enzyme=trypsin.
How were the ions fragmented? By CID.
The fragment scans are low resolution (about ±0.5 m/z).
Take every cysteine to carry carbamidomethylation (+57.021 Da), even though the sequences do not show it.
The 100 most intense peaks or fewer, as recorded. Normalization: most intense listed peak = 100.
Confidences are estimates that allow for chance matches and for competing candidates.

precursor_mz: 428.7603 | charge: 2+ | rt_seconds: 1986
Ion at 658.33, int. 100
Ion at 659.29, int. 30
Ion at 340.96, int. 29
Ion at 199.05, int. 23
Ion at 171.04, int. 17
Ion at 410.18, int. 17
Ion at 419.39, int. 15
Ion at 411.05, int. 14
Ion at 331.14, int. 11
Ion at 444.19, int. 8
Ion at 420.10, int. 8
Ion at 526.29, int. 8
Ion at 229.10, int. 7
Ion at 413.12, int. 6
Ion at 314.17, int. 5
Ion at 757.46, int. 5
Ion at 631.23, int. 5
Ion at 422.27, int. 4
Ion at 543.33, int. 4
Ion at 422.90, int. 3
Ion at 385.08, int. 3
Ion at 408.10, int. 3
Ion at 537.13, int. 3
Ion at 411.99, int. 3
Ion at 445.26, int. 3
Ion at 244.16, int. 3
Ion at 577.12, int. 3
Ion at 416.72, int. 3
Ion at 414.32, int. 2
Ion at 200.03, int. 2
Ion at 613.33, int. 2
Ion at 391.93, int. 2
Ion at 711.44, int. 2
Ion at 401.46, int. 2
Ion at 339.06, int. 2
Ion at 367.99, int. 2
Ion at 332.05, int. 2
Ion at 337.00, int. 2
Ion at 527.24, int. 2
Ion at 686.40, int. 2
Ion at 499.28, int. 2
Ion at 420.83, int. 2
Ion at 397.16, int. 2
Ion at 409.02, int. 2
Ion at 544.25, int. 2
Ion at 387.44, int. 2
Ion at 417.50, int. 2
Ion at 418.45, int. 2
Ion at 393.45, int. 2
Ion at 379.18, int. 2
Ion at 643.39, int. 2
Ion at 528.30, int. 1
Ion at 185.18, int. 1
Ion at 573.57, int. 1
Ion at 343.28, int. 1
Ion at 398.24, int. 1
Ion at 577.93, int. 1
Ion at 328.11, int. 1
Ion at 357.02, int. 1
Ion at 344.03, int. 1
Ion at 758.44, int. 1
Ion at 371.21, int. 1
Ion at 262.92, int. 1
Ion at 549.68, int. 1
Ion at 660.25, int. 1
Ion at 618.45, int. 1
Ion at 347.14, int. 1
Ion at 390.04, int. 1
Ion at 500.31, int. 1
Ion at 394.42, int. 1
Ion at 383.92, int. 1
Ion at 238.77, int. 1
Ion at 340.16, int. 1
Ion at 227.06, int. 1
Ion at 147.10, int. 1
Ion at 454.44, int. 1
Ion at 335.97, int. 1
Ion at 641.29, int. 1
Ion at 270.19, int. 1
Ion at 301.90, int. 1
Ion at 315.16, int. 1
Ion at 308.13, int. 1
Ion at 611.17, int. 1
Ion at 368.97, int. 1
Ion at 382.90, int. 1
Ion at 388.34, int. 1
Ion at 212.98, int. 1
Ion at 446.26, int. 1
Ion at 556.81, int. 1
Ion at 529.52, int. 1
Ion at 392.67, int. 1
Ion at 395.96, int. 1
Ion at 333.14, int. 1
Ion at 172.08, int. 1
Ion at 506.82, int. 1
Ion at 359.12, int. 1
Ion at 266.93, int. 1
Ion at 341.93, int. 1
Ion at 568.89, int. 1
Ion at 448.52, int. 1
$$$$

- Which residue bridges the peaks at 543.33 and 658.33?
  The distance between the peaks is 115.00, which fits the residue mass of aspartate (D), 115.03.

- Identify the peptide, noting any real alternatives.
  #1 VVDVLSPK	99%

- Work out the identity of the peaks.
  a2 at 171.04 | b2 at 199.05 | y2 at 244.16 | y3 at 331.14 | b4 at 413.12 | y4 at 444.19 | y4 13C at 445.26 | y5 at 543.33 | y5 13C at 544.25 | b6 at 613.33 | y6 at 658.33 | y6 13C at 659.29 | y7 at 757.46 | y7 13C at 758.44

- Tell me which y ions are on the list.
  y2, y3, y4, y5, y6 and y7.

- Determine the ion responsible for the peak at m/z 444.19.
  For m/z 444.19, the assignment is y4: the last 4 residues (LSPK), charge 1+.

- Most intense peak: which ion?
  The peak at m/z 658.33 is assigned to y6, which represents the last 6 residues (DVLSPK), charge 1+.